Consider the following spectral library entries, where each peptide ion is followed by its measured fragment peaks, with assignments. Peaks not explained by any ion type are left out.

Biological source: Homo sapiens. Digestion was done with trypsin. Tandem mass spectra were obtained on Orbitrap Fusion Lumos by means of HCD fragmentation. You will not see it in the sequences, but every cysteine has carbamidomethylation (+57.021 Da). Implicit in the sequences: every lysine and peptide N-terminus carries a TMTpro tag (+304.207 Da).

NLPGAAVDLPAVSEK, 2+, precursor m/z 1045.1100
297.156 6 int PGAA
305.214 19 intact tag
419.257 91 b1
451.319 46 y1
504.346 41 a2
511.251 12 int PGAAVD
532.341 84 b2
580.362 13 y2
667.393 54 y3
686.415 10 b4
729.456 11 a5
757.450 16 b5
766.462 17 y4
828.490 25 b6
837.499 6 y5
927.558 23 b7
934.551 100 y6
1036.104 14 precursor-H2O 2+
1042.583 67 b8
1047.635 45 y7
1127.674 6 a9
1155.667 46 b9
1162.661 15 y8
1261.732 16 y9
1323.757 8 b11
1332.763 13 y10
1422.822 7 b12
1557.876 49 y13
1670.957 7 y14
Match confidence: high, 99%

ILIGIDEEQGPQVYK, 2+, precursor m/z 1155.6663
305.214 33 intact tag
390.302 38 a1
418.298 100 b1
451.319 79 y1
531.381 86 b2
614.382 69 y2
644.465 69 b3
701.486 32 b4
713.449 23 y3
814.568 19 b5
929.596 26 b6
938.559 38 y5
995.580 58 y6
1058.638 16 b7
1146.659 18 precursor-H2O 2+
1187.682 30 b8
1252.684 17 y8
1372.761 17 b10
1479.722 12 y10-NH3
1496.752 21 y10
1597.875 11 b12
1666.850 25 y12
1696.934 17 b13
1893.027 13 y14
Match confidence: high, 99%

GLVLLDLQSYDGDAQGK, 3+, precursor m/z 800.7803
136.075 12 Y immonium
198.087 6 int QS-H2O
201.123 6 int LD-CO
216.097 4 int QS
223.107 6 int SY-CO
229.118 11 int LD
242.149 5 int LQ
251.102 4 int SY
279.097 3 int YD
288.082 6 int DGD
305.214 5 intact tag
342.202 15 int LLD
357.177 4 int DLQ
359.119 3 int DGDA
362.235 5 b1
447.325 3 a2
451.145 3 int YDGD
451.320 23 y1
475.319 21 b2
494.188 3 int QSYD
508.341 86 y2
546.393 3 a3
574.388 69 b3
618.389 4 y3-H2O
619.373 14 y3-NH3
636.399 33 y3
659.477 3 a4
687.472 75 b4
707.436 27 y4
822.464 8 y5
879.484 23 y6
915.582 100 b6
976.501 3 y7-H2O
977.491 3 y7-NH3
994.511 24 y7
1000.672 2 a7
1028.666 28 b7
1156.724 16 b8
1157.573 9 y8
1225.746 6 b9-H2O
1226.599 3 y9-H2O
1243.756 4 b9
1244.606 13 y9
Match confidence: high, 99%

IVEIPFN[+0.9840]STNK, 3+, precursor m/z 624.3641
120.080 8 F immonium
305.214 18 intact tag
360.155 12 int PFN[+0.9840]
390.303 12 a1
418.298 43 b1
451.319 51 y1
508.271 14 y6 2+
517.366 15 b2
556.798 24 y7 2+
565.362 20 y2
646.408 100 b3
666.409 20 y3
731.497 10 a4
753.441 9 y4
759.492 80 b4
868.467 32 y5
1015.532 8 y6
Match confidence: high, 99%

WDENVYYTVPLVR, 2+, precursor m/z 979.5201
136.076 18 Y immonium
175.119 43 y1
183.149 9 int PL-CO
211.144 16 int PL
257.160 10 y2-NH3
274.187 5 y2
305.214 22 intact tag
310.212 8 int VPL
463.299 23 a1
467.297 37 y4-NH3
484.324 63 y4
491.294 29 b1
583.392 17 y5
606.320 48 b2
684.440 18 y6
735.363 23 b3
821.412 6 a4
847.503 24 y7
849.405 55 b4
920.475 20 a5
948.474 68 b5
970.514 16 precursor-H2O 2+
971.008 21 precursor-NH3 2+
1010.566 54 y8
1083.541 6 a6
1109.634 20 y9
1111.536 40 b6
1206.652 9 y10-NH3
1223.677 45 y10
1274.601 18 b7
1334.709 11 y11-H2O
1352.719 100 y11
1357.636 19 b8-H2O
1375.646 15 b8
1450.719 6 y12-NH3
1456.705 17 b9-H2O
1467.746 59 y12
1474.715 10 b9
Match confidence: high, 99%